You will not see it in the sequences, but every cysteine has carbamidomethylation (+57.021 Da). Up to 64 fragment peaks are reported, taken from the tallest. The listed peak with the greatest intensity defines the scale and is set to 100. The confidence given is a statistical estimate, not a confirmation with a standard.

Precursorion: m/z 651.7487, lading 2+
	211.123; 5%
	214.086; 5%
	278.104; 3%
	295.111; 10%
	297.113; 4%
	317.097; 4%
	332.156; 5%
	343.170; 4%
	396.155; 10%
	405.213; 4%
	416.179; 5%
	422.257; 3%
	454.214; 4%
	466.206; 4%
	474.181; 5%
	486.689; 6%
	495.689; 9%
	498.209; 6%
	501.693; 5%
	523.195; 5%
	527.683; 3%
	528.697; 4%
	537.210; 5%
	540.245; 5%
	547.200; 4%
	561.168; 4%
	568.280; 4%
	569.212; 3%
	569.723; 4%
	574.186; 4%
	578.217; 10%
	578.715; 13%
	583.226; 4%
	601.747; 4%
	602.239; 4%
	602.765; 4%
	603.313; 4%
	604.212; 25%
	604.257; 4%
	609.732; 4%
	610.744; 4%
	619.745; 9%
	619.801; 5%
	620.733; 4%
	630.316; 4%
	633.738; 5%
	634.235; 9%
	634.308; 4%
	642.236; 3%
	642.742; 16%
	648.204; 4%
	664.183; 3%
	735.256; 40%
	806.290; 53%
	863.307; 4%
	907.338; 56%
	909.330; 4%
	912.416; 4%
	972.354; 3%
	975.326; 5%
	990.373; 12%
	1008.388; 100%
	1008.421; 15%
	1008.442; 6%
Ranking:
1. FM(ox)TTAMY(ph)DAR (confidence 0.99)
Error: +0.5 ppm
Bond coverage: 6 of 9
Species: Homo sapiens
Measured neutral mass: 1301.483 Da
Stretches of unproven order: Y7-R10
Peaks accounted for:
	211.123; 5% "?"
	214.086; 5% "?"
	278.104; 3% "?"
	295.111; 10% "b2"
	297.113; 4% "?"
	317.097; 4% "?"
	332.156; 5% "?"
	343.170; 4% "y3-H2O"
	396.155; 10% "b3"
	405.213; 4% "?"
	416.179; 5% "?"
	422.257; 3% "?"
	454.214; 4% "?"
	466.206; 4% "?"
	474.181; 5% "?"
	486.689; 6% "?"
	495.689; 9% "y8-H2O(2+)"
	498.209; 6% "?"
	501.693; 5% "?"
	523.195; 5% "?"
	527.683; 3% "?"
	528.697; 4% "?"
	537.210; 5% "?"
	540.245; 5% "?"
	547.200; 4% "?"
	561.168; 4% "?"
	568.280; 4% "?"
	569.212; 3% "y9-H2O(2+)"
	569.723; 4% "?"
	574.186; 4% "?"
	578.217; 10% "y9(2+)"
	578.715; 13% "y9(2+) iso1"
	583.226; 4% "?"
	601.747; 4% "?"
	602.239; 4% "?"
	602.765; 4% "precursor-H3PO4(2+)"
	603.313; 4% "?"
	604.212; 25% "y4"
	604.257; 4% "?"
	609.732; 4% "?"
	610.744; 4% "?"
	619.745; 9% "precursor-CH4SO(2+)"
	619.801; 5% "?"
	620.733; 4% "?"
	630.316; 4% "?"
	633.738; 5% "?"
	634.235; 9% "?"
	634.308; 4% "?"
	642.236; 3% "?"
	642.742; 16% "precursor-H2O(2+)"
	648.204; 4% "?"
	664.183; 3% "?"
	735.256; 40% "y5"
	806.290; 53% "y6"
	863.307; 4% "?"
	907.338; 56% "y7"
	909.330; 4% "?"
	912.416; 4% "?"
	972.354; 3% "?"
	975.326; 5% "?"
	990.373; 12% "y8-H2O"
	1008.388; 100% "y8"
	1008.421; 15% "?"
	1008.442; 6% "?"

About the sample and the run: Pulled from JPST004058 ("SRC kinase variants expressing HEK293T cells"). Biological source: Homo sapiens. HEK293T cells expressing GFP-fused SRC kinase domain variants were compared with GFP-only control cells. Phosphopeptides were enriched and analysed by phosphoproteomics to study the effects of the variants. Sample conditions: strain: HEK293T; material: cell lysate; extract: TiO2 phosphopeptide enrichment. Enzyme: trypsin.